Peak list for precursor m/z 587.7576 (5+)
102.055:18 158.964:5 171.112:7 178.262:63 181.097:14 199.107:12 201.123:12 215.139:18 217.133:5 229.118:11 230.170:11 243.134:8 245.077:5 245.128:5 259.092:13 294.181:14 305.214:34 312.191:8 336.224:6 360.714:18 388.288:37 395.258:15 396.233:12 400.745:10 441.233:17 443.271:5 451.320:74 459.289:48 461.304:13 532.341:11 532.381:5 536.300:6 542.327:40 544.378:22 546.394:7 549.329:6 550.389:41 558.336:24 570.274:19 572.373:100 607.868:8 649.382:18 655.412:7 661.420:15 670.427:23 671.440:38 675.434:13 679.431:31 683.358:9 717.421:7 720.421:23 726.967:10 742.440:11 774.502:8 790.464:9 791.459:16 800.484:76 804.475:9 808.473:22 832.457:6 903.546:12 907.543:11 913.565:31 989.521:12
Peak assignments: y1 451.320; y2 550.389; y3 679.431; y4 808.473; y5 907.543; y6++ 670.427; y7++ 726.967; b2 459.289; b3 572.373; b4 671.440; b5 800.484; b6 913.565; y2-H2O 532.381; y3-H2O 661.420; y4-H2O 790.464; y10-H2O++ 903.546; a3 544.378; GI internal 171.112; PT-H2O internal 181.097; PT internal 199.107; VE-CO internal 201.123; TL internal 215.139; VE internal 229.118; EL internal 243.134; EE internal 259.092; LPT-H2O internal 294.181; LPT internal 312.191; ELPT internal 441.233; LK[TMTpro] internal 546.394; PTLEE internal 570.274; ELK[TMTpro] internal 675.434; PTLEEL internal 683.358; ELK[TMTpro]V internal 774.502; EELK[TMTpro] internal 804.475; E immonium 102.055; intact tag 305.214
ID: [TMTpro]-PGIVELPTLEELK[TMTpro]VEEVK[TMTpro]
Probability correct: 99%
Chemical formula: C116[13C]21H231N23[15N]6O39
Monoisotopic mass: 2933.7511 Da
Backbone bonds with an ion: 12 of 17
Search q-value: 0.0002
Protein: NADH dehydrogenase [ubiquinone] 1 alpha subcomplex subunit 8 (Ndufa8, Q9DCJ5)
Order not fixed by the main ion series: P1-G2, P7-E11

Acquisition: Derived from Mus musculus. Protease used: trypsin. Instrument: Orbitrap Fusion Lumos; fragmentation: HCD.